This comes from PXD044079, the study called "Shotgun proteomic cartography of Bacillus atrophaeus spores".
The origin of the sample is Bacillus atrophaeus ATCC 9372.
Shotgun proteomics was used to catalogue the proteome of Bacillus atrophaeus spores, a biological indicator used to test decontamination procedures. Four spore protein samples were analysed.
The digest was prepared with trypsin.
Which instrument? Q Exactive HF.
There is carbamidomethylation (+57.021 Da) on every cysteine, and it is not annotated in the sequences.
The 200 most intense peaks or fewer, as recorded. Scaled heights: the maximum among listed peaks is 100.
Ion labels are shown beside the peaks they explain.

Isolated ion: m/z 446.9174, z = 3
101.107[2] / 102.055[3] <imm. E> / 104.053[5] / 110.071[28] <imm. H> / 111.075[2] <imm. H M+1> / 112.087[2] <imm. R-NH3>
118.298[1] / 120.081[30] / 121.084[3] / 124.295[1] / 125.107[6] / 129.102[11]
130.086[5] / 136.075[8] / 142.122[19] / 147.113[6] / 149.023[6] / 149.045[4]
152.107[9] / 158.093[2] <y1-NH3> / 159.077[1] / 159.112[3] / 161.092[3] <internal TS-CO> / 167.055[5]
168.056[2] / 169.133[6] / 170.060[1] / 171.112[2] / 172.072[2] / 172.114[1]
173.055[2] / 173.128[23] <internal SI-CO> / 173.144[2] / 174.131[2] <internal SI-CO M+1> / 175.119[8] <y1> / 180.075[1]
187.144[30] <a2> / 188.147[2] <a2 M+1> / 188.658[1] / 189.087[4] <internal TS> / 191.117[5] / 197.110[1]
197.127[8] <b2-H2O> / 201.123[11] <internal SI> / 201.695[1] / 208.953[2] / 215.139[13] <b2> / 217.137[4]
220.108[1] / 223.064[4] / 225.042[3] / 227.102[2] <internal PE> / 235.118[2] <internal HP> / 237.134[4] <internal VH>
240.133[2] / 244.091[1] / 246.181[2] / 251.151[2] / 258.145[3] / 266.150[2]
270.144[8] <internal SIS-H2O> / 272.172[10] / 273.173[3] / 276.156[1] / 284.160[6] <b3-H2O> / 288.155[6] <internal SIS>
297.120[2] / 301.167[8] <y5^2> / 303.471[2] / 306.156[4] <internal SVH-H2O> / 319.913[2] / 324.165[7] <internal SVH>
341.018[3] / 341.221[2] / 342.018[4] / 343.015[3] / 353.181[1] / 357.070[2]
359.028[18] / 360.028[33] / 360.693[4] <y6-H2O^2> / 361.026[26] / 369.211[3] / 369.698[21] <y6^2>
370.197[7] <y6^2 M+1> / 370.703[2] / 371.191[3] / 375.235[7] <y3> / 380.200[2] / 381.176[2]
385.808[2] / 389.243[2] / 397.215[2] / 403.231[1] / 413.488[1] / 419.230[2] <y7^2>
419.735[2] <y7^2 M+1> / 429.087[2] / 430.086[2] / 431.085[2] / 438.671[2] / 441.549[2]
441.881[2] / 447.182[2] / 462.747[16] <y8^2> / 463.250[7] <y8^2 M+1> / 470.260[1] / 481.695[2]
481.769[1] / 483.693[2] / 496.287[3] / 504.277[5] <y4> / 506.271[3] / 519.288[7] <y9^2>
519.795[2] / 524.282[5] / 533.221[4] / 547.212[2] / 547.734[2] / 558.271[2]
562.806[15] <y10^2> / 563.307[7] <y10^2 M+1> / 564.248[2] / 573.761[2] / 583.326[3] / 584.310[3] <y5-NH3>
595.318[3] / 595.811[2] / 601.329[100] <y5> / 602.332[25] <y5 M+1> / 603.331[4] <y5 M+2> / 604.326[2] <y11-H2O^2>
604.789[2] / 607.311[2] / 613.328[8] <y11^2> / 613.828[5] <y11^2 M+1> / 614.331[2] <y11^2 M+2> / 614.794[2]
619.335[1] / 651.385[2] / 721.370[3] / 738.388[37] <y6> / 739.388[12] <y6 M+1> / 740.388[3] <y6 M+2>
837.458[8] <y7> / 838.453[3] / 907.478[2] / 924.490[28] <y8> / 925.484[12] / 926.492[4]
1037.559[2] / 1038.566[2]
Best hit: LTSISVHPELSR
Assignment confidence: confident, 99%
Molecular formula: C58H99N17O19 | Monoisotopic mass: 1337.7303 Da | Mass error: +0.0 ppm | Intensity explained: 57% | Protein match: Phosphoglucomutase (BATR1942_02255, A0ABN3Z9K5) | Organism: Bacillus atrophaeus | Precursor neutral mass: 1337.730 Da | Residues the ladder does not order: L10-S11